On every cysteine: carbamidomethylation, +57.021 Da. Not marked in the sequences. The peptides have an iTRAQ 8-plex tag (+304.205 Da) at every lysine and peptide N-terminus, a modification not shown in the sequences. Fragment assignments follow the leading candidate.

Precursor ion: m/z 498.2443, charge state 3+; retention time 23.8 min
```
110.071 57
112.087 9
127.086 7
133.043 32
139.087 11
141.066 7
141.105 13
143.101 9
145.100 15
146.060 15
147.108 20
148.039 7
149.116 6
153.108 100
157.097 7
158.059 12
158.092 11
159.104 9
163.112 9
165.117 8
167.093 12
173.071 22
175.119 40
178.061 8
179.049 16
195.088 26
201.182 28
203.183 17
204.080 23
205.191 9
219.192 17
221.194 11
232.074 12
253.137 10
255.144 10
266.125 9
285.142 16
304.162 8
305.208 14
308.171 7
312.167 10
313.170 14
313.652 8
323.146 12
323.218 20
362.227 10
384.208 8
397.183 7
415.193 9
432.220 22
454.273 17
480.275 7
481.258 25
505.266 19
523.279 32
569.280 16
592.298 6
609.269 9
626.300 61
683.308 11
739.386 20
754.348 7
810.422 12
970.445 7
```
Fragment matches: 175.119 = y1; 304.162 = y2; 432.220 = y3; 569.280 = y4; 285.142 = y4++; 626.300 = y5; 313.652 = y5++; 739.386 = y6; 810.422 = y7; 970.445 = y8; 523.279 = b1; 683.308 = b2; 754.348 = b3; 158.092 = y1-NH3; 415.193 = y3-NH3; 609.269 = y5-NH3; 308.171 = IGH internal; 323.146 = GHQ internal; 110.071 = immonium H; 112.087 = immonium R-NH3; 133.043 = immonium C(cam)
Suggested sequence: W[Dioxidation]CAIGHQER (good, 90%)
Modified residues: dioxidation on W1
Molecular formula: C56[13C]7H97N20[15N]O19S
Explained intensity: 39%
Bonds covered: 8 of 8
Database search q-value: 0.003
Observed mass: 1491.711 Da

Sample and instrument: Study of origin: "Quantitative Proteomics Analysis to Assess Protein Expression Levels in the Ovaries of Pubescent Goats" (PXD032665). Organism: Capra hircus. Sample details: strain: Anhui white goat; material: ovary; itraq mix: prepubertal and pubertal ovaries. Cleaved with trypsin. The instrument was Q Exactive HF.